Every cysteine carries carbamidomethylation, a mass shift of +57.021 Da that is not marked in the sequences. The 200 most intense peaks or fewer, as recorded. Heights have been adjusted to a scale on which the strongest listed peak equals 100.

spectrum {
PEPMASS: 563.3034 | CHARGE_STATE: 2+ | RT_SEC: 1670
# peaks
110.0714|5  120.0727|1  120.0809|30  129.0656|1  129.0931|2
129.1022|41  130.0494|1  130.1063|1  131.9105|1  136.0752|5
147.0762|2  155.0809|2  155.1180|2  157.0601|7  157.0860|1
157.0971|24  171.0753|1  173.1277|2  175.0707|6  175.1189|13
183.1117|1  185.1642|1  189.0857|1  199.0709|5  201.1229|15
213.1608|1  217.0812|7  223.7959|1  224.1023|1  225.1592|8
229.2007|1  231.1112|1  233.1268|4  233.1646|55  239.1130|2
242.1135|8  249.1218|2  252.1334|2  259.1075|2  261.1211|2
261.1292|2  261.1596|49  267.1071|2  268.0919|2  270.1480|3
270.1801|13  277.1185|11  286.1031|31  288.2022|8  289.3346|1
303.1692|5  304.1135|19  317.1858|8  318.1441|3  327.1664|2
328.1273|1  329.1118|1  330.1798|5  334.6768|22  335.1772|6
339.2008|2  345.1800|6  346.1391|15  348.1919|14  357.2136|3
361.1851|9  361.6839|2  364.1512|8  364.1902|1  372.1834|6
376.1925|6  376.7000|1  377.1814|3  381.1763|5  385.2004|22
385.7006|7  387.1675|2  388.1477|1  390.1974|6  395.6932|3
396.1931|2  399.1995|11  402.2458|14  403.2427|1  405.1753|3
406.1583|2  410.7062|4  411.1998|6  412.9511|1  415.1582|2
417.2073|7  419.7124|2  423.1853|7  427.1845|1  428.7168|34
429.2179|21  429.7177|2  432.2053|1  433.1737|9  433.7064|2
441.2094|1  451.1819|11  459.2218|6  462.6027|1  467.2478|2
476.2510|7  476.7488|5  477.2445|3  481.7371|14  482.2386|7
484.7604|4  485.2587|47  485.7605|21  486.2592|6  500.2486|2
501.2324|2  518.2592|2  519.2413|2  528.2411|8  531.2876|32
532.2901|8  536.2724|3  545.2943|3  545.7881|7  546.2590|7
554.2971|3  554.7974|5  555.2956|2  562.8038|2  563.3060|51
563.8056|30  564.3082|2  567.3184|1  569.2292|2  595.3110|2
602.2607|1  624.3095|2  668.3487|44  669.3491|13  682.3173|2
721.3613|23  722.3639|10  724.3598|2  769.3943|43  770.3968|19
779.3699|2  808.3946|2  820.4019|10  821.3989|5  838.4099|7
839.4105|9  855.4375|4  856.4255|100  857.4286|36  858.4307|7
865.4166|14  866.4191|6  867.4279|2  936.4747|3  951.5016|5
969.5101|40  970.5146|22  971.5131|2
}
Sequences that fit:
1. GVLSTHQ(deam)NIR: very high
Elemental formula: C47H80N16O16 | Precursor error: -1.4 ppm | Matched intensity: 57% | Cleavages seen: 8 of 9 | Order taken from the database: G1-V2
Fragment assignments:
| m/z | ion |
|---|---|
| 110.0714 | immonium H |
| 129.1022 | a2 |
| 130.1063 | a2 M+1 |
| 157.0971 | b2 |
| 171.0753 | int. ST-H2O |
| 173.1277 | int. LS-CO |
| 175.1189 | y1 |
| 183.1117 | int. LS-H2O |
| 185.1642 | int. VL-CO |
| 189.0857 | int. ST |
| 201.1229 | int. LS |
| 213.1608 | int. VL |
| 239.1130 | int. TH |
| 267.1071 | int. HQ(deam) |
| 270.1801 | b3 |
| 288.2022 | y2 |
| 334.6768 | y5²⁺ |
| 335.1772 | y5²⁺ M+1 |
| 339.2008 | b4-H2O |
| 357.2136 | b4 |
| 376.1925 | y6-H2O²⁺ |
| 385.2004 | y6²⁺ |
| 385.7006 | y6²⁺ M+1 |
| 402.2458 | y3 |
| 428.7168 | y7²⁺ |
| 429.2179 | y7²⁺ M+1 |
| 429.7177 | y7²⁺ M+2 |
| 467.2478 | b9-H2O²⁺ |
| 476.2510 | b9²⁺ |
| 476.7488 | b9²⁺ M+1 |
| 485.2587 | y8²⁺ |
| 485.7605 | y8²⁺ M+1 |
| 486.2592 | y8²⁺ M+2 |
| 531.2876 | y4 |
| 532.2901 | y4 M+1 |
| 554.2971 | parent-H2O²⁺ |
| 563.3060 | parent²⁺ |
| 563.8056 | parent²⁺ M+1 |
| 564.3082 | parent²⁺ M+2 |
| 668.3487 | y5 |
| 669.3491 | y5 M+1 |
| 724.3598 | b7 |
| 769.3943 | y6 |
| 770.3968 | y6 M+1 |
| 820.4019 | b8-H2O |
| 821.3989 | b8-H2O M+1 |
| 838.4099 | b8 |
| 856.4255 | y7 |
| 857.4286 | y7 M+1 |
| 858.4307 | y7 M+2 |
| 969.5101 | y8 |
| 970.5146 | y8 M+1 |
| 971.5131 | y8 M+2 |

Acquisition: The sample was taken from Homo sapiens. Cleaved with trypsin. Peptides were fragmented with HCD.